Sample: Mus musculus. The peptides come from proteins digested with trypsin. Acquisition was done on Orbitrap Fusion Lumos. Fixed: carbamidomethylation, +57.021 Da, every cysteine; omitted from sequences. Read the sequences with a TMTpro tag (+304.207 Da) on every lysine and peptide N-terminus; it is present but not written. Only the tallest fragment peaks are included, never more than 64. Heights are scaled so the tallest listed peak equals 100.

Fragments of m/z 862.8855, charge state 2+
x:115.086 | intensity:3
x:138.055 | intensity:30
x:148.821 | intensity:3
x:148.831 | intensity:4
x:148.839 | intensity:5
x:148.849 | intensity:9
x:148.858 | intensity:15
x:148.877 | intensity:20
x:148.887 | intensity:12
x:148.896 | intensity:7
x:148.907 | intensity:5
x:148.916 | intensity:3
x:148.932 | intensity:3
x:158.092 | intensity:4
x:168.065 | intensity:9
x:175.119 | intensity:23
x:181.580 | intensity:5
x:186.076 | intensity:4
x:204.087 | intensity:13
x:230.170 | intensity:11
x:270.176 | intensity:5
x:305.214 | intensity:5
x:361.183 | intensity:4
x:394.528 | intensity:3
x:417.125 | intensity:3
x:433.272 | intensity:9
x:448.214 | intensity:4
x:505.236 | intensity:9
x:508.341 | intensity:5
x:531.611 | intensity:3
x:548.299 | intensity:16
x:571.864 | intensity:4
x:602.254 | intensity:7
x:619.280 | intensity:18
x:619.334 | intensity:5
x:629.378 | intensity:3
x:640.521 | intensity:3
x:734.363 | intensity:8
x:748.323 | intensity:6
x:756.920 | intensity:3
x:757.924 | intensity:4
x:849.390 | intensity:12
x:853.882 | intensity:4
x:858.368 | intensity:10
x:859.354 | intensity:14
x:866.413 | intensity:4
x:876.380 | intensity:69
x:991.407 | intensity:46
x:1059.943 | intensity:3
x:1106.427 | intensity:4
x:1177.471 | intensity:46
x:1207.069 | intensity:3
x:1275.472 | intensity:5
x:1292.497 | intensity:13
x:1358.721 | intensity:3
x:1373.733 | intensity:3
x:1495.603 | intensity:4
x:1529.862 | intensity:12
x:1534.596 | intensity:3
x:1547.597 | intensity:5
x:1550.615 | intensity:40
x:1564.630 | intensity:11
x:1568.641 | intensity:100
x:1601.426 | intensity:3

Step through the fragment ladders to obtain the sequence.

The precursor is at m/z 862.8855, its charge is 2+, and its neutral mass is 1723.756 Da.

y ladder (C-terminus first), start = water + proton (19.018):
y1 175.119: +156.101 = R
y? 361.183: +186.064 = a gap, perhaps W, or A + D, or E + G
y? 448.214: +87.031 = S
y? 505.236: +57.022 = G
y? 619.280: +114.044 = N
y? 748.323: +129.043 = E
y? 876.380: +128.057 = Q
y? 991.407: +115.027 = D
y? 1106.427: +115.020 = D
y? 1177.471: +71.044 = A
y? 1292.497: +115.026 = D
Spacing between the final y ion and MH+: 432.27 = Q with the terminal +304.21

Here is the b series, read from the N-terminus and starting from a proton (1.007):
b1 433.272: +432.265 = Q with the terminal +304.21
b2 548.299: +115.027 = D
b3 619.334: +71.035 = A
b4 734.363: +115.029 = D
b5 849.390: +115.027 = D

Partial sequence: QDADDQENGS(186.064 Da)R.

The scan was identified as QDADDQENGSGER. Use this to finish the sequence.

186.064 Da is GE, whose residues add up to 186.064.
Whole peptide: calculated 1723.757 Da, measured 1723.756.

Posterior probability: 99%
Ions assigned:
ion	m/z
y1 +R	175.119
y3 +GE	361.183
y4 +S	448.214
y5 +G	505.236
y6 +N	619.280
y7 +E	748.323
y8 +Q	876.380
y9 +D	991.407
y10 +D	1106.427
y11 +A	1177.471
y12 +D	1292.497
b1 +Q	433.272
b2 +D	548.299
b3 +A	619.334
b4 +D	734.363
b5 +D	849.390
y1-17	158.092
y6-17	602.254
y8-18	858.368
y8-17	859.354
y12-17	1275.472
p-18^2+	853.882
int DADD	417.125
intact tag	305.214